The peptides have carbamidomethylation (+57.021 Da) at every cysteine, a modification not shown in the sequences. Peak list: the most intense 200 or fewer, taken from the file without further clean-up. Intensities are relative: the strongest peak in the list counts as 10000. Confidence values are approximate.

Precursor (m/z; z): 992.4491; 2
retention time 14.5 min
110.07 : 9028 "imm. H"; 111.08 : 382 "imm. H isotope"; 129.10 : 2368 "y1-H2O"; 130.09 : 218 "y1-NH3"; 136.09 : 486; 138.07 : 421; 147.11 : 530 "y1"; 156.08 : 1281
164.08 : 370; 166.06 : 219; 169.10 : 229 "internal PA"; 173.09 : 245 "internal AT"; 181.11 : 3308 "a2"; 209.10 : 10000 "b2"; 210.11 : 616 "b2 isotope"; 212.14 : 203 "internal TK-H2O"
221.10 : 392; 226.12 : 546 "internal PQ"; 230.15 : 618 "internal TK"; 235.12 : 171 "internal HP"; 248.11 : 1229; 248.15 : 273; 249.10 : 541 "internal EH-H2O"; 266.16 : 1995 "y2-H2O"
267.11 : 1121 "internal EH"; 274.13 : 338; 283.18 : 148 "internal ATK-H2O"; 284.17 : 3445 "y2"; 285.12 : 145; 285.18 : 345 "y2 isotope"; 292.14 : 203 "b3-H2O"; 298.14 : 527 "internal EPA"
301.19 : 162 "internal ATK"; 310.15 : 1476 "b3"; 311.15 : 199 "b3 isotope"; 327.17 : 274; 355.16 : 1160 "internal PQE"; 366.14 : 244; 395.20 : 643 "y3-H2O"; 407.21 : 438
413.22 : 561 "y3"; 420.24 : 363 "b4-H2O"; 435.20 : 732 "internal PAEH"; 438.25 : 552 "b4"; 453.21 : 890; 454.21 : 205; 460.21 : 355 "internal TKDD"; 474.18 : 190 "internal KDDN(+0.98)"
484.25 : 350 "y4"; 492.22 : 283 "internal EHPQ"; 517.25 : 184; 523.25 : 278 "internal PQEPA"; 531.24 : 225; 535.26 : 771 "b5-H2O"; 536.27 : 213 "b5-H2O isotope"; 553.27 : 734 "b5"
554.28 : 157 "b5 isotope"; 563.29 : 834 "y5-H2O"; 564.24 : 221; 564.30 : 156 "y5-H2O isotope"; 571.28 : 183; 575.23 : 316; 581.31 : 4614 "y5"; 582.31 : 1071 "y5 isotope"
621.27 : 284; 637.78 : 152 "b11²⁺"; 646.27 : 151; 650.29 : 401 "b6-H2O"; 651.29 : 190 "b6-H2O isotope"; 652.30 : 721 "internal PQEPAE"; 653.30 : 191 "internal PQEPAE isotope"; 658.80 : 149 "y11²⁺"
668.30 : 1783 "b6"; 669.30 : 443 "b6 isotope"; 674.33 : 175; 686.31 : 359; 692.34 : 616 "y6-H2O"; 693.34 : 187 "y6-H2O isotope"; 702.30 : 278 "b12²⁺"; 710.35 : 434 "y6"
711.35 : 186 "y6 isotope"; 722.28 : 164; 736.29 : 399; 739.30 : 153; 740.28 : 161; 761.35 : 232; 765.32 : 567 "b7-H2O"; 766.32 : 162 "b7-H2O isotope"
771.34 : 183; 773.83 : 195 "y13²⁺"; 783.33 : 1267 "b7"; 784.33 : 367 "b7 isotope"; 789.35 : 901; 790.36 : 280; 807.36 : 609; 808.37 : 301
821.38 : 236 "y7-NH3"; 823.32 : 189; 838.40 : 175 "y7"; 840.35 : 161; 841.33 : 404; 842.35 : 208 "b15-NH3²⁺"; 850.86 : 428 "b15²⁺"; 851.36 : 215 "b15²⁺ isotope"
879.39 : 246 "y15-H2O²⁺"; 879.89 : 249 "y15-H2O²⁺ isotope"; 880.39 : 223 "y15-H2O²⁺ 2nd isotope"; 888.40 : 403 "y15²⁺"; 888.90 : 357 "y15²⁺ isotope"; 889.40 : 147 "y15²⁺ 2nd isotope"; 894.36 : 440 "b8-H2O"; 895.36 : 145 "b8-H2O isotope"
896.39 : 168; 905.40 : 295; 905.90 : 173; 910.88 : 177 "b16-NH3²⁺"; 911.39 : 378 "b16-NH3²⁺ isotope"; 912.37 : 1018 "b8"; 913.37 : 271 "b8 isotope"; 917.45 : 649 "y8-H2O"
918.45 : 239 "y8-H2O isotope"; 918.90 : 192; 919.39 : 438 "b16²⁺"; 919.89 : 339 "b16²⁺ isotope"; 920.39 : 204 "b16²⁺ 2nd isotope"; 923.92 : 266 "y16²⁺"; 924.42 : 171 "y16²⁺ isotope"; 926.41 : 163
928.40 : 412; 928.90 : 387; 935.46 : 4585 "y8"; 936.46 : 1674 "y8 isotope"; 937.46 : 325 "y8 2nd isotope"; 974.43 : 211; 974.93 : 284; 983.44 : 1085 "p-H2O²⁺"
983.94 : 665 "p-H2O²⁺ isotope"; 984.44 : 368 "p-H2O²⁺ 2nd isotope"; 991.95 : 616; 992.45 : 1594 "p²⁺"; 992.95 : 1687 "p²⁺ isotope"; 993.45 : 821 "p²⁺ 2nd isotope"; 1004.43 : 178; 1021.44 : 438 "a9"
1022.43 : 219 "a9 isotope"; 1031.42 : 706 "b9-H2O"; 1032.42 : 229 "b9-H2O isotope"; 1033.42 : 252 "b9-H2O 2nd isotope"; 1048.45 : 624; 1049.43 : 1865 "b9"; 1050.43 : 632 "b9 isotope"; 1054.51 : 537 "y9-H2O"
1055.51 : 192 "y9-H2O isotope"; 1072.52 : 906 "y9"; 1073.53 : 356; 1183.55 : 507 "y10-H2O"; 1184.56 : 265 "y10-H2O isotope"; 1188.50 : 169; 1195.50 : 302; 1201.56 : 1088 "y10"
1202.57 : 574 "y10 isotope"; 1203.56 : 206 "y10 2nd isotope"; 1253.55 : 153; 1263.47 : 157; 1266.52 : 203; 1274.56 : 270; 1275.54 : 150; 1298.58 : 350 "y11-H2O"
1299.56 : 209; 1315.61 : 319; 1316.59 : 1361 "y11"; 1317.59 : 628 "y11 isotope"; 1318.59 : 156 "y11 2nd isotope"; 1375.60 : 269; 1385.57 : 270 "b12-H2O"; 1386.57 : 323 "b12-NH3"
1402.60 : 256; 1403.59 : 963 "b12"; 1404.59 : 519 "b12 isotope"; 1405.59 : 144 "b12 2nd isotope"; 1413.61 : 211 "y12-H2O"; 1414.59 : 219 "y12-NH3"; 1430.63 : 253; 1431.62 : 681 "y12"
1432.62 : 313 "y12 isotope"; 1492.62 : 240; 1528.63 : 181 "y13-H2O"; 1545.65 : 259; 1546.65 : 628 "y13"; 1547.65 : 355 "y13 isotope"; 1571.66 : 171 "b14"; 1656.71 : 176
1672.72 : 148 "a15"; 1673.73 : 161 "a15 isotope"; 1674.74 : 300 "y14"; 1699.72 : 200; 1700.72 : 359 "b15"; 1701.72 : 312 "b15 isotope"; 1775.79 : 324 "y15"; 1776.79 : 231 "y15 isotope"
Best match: HATKDDN(+0.98)EHPQEPAEHK
Probability correct: 99%
Alternatives: none found
Mods: deamidation on N7
Formula: C82H122N26O32
Bond coverage: 16 of 16
Neutral mass: 1982.884 Da

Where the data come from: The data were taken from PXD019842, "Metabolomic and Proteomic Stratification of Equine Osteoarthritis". The sample was sourced from Equus caballus. Synovial fluid from horses with varying osteoarthritis severity was analysed by label-free proteomics, both native and after ProteoMiner depletion. The study aims to find protein markers that stratify osteoarthritis severity. Sample conditions: material: synovial fluid; extract: native (no depletion). The proteins had been digested by trypsin. Run on Q Exactive.